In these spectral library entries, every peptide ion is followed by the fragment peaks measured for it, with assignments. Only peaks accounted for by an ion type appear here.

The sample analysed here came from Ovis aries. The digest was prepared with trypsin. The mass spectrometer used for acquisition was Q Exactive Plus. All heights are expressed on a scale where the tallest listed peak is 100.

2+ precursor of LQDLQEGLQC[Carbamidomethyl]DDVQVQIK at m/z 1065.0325
(357.176,100%) b3
(1402.701,44%) y12
(242.149,40%) b2
(615.382,33%) y5
(1531.733,31%) y13
(1104.540,28%) y9
(1215.569,27%) y10-NH3
(487.329,26%) y4
(244.093,24%) internal QD
(370.243,23%) y3-H2O
(388.256,22%) y3
(714.453,19%) y6
(225.123,18%) b2-NH3
(1232.588,17%) y10
(371.229,17%) y3-NH3
(147.112,17%) y1
(260.197,17%) y2
(470.263,16%) b4
(201.123,14%) internal DL-CO
(829.477,13%) y7
(340.152,12%) b3-NH3
(229.119,12%) internal DL
(1514.724,12%) y13-NH3
(258.108,11%) internal QE
(339.166,11%) b3-H2O
(1345.673,11%) y11
(315.130,11%) internal QEG
(442.266,11%) a4
(356.195,11%) internal QVQ
(228.134,11%) internal VQ
(1513.720,10%) y13-H2O
(944.512,9%) y8
(485.236,9%) internal QDLQ
(187.071,8%) internal EG
(927.475,8%) y8-NH3
Reliability: confident

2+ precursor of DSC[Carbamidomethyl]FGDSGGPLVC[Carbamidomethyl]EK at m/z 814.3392
(436.185,100%) y3
(133.043,88%) imm. C(cam)
(345.086,61%) b3-H2O
(1118.515,56%) y11
(120.081,55%) imm. F
(946.465,40%) y9
(535.255,35%) y4
(859.431,29%) y8
(745.393,28%) y6
(363.096,28%) b3
(129.102,27%) y1-H2O
(802.408,20%) y7
(147.113,20%) y1
(290.080,20%) internal C[Carbamidomethyl]E
(1265.584,19%) y12
(1061.487,18%) y10
(419.158,15%) y3-NH3
(258.143,14%) y2-H2O
(202.082,13%) internal SGG
(130.086,12%) y1-NH3
(203.066,10%) b2
(248.070,8%) internal SC[Carbamidomethyl]
(480.153,8%) internal C[Carbamidomethyl]FGD
(276.156,8%) y2
Reliability: confident